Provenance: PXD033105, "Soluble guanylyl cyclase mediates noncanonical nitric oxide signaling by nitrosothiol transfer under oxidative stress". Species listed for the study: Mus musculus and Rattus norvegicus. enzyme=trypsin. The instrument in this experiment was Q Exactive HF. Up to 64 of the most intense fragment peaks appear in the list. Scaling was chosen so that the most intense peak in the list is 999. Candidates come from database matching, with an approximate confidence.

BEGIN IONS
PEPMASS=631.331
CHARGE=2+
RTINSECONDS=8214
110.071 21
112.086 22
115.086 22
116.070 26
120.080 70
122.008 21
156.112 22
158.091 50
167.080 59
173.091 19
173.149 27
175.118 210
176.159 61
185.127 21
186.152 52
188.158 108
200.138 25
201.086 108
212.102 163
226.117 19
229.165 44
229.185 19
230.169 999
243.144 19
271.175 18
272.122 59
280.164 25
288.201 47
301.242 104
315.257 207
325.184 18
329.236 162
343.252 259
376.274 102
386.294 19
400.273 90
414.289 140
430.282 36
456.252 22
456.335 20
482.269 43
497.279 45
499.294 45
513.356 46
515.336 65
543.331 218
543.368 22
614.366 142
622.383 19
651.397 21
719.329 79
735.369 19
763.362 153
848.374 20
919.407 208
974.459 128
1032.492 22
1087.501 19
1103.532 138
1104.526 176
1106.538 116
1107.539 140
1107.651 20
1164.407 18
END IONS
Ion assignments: {"112.086": "imm. R-17", "158.091": "y1-17", "175.118": "y1", "230.169": "whole tag", "271.175": "y2-17", "272.122": "AEA internal", "288.201": "y2", "315.257": "a1", "325.184": "PNI internal", "343.252": "b1", "386.294": "a2", "414.289": "b2", "482.269": "y4-17", "499.294": "y4", "515.336": "a3", "543.331": "b3", "614.366": "b4", "719.329": "y6", "735.369": "a5", "763.362": "b5", "848.374": "y7", "919.407": "y8", "974.459": "b7"}
Candidates, best first:
1. [TMT6plex]-IAEAC[Methylthio]PNIR: 99%
Molecular formula: C50[13C]4H93N14[15N]O15S2 | Share of listed intensity explained: 58% | Cleavages seen: 7 of 8 | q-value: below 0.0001